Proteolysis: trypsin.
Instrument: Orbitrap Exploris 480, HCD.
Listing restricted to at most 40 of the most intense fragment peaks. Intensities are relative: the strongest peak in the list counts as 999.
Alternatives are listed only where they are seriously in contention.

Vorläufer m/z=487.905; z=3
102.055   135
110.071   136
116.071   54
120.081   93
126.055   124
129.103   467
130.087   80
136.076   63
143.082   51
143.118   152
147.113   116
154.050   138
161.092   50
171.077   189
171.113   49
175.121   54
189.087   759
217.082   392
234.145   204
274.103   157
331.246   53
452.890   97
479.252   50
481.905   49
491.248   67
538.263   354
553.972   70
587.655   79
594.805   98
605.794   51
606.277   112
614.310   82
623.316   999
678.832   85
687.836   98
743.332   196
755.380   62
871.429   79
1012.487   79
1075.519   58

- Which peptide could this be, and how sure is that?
  SEGLGFKHDQESK
Assignment confidence: 0.99

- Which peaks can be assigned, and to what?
  623.32 [y11(2+)]; 189.09 [a2]; 129.10 [y1-18]; 217.08 [b2]; 538.26 [y9(2+)]; 234.15 [y2]; 743.33 [y6]; 274.10 [b3]; 143.12 [internal-GL-28]; 110.07 [Imm-H]; 102.06 [Imm-E]; 147.11 [y1]; 606.28 [y5]; 687.84 [y12(2+)]; 594.81 [y10(2+)]; 120.08 [Imm-F]; 678.83 [y12-18(2+)]; 614.31 [y11-18(2+)]; 130.09 [y1-17]; 871.43 [y7]; 491.25 [y4]; 1075.52 [y9]; 171.11 [internal-GL]; 481.91 [parent-18(3+)]